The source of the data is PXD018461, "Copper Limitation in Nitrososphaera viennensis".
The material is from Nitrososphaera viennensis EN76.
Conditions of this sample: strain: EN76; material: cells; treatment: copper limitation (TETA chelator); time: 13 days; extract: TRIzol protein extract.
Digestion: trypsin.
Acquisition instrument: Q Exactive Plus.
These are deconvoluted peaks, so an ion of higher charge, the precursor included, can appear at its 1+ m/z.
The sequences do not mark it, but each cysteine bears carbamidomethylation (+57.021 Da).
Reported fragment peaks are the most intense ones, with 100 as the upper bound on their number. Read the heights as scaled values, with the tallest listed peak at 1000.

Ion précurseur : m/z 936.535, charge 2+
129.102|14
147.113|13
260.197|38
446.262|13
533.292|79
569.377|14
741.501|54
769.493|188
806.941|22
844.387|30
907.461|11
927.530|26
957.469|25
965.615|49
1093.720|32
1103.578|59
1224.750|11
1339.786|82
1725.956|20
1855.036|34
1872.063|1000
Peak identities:
y1 +K 147.113
y2 +I 260.197
y4 +GE 446.262
y5 +S 533.292
y8 +KMD 907.461
y10 +PV 1103.578
b5 569.377
b7 +SI 769.493
b9 +PV 965.615
b10 +K 1093.720
b11 +M 1224.750
b12 +D 1339.786
b15++ +SGE 806.941
b16 +I 1725.956
y1-H2O 129.102
a7 741.501
precursor-H2O++ 927.530
precursor 1872.063
Assignment: RVLTVSIPVKMDSGEIK (high, 99%)
Share of listed intensity explained: 95%; Bond coverage: 9 of 16; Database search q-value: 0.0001; Protein: Glutamate dehydrogenase (gdhA, A0A060HPJ2); Location: 37-53; Protein's organism: Nitrososphaera viennensis; Neutral mass: 1871.055 Da